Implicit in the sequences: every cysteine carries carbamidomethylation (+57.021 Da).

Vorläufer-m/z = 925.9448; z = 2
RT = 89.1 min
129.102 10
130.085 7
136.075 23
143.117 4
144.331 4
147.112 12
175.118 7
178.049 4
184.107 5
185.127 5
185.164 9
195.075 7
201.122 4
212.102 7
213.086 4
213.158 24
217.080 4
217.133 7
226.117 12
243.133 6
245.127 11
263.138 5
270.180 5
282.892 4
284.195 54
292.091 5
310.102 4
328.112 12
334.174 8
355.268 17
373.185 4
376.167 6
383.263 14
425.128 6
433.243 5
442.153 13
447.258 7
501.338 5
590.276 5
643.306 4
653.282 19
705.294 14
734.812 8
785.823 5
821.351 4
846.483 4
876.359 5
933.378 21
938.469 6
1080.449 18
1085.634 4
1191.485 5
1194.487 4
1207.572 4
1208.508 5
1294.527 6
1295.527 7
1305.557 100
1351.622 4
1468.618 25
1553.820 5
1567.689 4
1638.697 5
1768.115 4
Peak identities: y1 = 175.118 | y6 = 705.294 | y8 = 876.359 | y9 = 933.378 | y10 = 1080.449 | y11 = 1208.508 | y12 = 1305.557 | y12(2+) = 653.282 | y13 = 1468.618 | y13(2+) = 734.812 | y14 = 1567.689 | b2 = 213.158 | b3 = 284.195 | b4 = 383.263 | y11-NH3 = 1191.485 | a2 = 185.164 | a4 = 355.268 | internal-NP-CO = 184.107 | internal-IA = 185.127 | internal-NP = 212.102 | internal-PQ = 226.117 | internal-VY = 263.138 | internal-AVY = 334.174 | internal-PQF = 373.185 | internal-IAVY = 447.258 | immonium Y = 136.075
Suggested sequence: VIAVYPQFGGNPCSGER (prob. 0.99)
Modifications: only the fixed ones
Theoretical neutral mass: 1849.8781 Da
Precursor error: -1.7 ppm
Share of listed intensity explained: 66%

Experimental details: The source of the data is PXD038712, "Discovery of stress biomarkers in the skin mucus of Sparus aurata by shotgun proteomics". Sampled organism(s): Sparus aurata. Experimental condition: material: skin mucus; treatment: hypoxia. The digesting enzyme was trypsin. Note that the instrument was Q Exactive.